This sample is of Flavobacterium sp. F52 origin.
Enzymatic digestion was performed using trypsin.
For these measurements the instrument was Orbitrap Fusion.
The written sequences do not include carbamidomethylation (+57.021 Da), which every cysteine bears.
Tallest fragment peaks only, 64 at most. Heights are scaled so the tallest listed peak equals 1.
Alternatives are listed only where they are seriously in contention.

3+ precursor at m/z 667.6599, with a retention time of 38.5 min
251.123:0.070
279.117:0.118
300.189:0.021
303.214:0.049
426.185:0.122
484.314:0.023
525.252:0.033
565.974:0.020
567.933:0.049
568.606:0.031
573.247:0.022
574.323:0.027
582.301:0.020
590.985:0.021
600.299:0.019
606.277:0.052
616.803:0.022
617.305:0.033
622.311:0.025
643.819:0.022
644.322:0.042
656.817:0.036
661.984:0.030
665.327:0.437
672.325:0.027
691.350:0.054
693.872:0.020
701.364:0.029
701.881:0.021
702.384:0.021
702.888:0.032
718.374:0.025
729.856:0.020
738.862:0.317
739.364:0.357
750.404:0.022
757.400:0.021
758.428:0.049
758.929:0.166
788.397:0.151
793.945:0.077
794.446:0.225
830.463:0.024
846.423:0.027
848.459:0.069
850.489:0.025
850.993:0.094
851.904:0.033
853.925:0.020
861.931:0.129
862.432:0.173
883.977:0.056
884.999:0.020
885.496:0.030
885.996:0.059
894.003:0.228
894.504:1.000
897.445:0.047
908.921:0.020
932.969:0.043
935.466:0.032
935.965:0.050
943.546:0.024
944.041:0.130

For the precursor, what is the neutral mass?
Neutral mass: 1999.958 Da; formula: (m/z − 1.00728) × 3.

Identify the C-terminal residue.
That is arginine (R).

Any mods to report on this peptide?
No, none to report.

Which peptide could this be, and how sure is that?
MFFVFPSGEIQHYDKR 99%

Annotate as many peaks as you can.
mz,ion
251.123,a2
279.117,b2
303.214,y2
426.185,b3
525.252,b4
616.803,y10^2
617.305,y10^2+i
644.322,a5
656.817,y11-NH3^2
661.984,prec-NH3^3
665.327,y11^2
672.325,b5
718.374,y5
729.856,y12-H2O^2
738.862,y12^2
739.364,y12^2+i
788.397,y13^2
846.423,y6
861.931,y14^2
862.432,y14^2+i
935.466,y15^2
935.965,y15^2+i

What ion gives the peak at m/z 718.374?
It is y5 at m/z 718.374: the last 5 residues (HYDKR), charge 1+.

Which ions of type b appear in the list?
b2, b3, b4 and b5.

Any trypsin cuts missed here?
Cleavage did not occur after K15; the total is 1.

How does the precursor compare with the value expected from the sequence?
The theoretical m/z is 667.6611, which gives an error of -1.8 ppm.